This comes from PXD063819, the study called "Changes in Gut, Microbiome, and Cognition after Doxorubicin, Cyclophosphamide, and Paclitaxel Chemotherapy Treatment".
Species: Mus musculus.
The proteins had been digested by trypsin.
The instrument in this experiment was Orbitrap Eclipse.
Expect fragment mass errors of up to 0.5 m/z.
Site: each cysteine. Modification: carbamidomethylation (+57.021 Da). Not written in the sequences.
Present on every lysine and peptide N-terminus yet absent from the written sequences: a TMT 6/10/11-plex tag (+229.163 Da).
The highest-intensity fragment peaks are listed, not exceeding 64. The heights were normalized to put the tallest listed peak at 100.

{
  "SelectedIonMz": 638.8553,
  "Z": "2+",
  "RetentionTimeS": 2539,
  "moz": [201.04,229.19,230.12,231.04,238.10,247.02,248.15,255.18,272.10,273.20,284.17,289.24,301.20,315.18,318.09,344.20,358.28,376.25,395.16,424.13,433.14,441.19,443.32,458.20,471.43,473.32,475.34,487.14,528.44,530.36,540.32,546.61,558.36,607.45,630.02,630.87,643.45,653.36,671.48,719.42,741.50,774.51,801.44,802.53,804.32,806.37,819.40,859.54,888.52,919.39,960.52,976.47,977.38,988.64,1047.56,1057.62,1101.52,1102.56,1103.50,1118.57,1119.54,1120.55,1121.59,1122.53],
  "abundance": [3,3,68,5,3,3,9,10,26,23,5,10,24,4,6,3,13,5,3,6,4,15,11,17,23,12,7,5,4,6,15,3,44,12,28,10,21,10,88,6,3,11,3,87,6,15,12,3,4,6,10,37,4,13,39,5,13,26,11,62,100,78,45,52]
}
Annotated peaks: y(2) (289.24), y(3) (475.34), y(5) (719.42), y(6) (806.37), y(7) (919.39), y(8) (976.47), b(1) (301.20), b(2) (358.28), b(3) (471.43), b(4) (558.36), b(5) (671.48), b(6) (802.53), b(7) (988.64), b(8) (1102.56), y(2)-NH3 (272.10), y(3)-NH3 (458.20), b(4)-H2O (540.32), b(5)-H2O (653.36), a(3) (443.32), a(4) (530.36), a(5) (643.45), a(6) (774.51), p-H2O++ (630.02), y(8) iso1 (977.38), b(8) iso1 (1103.50)
Match: AGLSLMWNR (almost certain, 99%)
PTMs: only the fixed ones
Monoisotopic mass: 1275.6961 Da
Cleavages seen: 8 of 8
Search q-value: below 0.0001
Organism: Mus musculus
Order taken from the database: none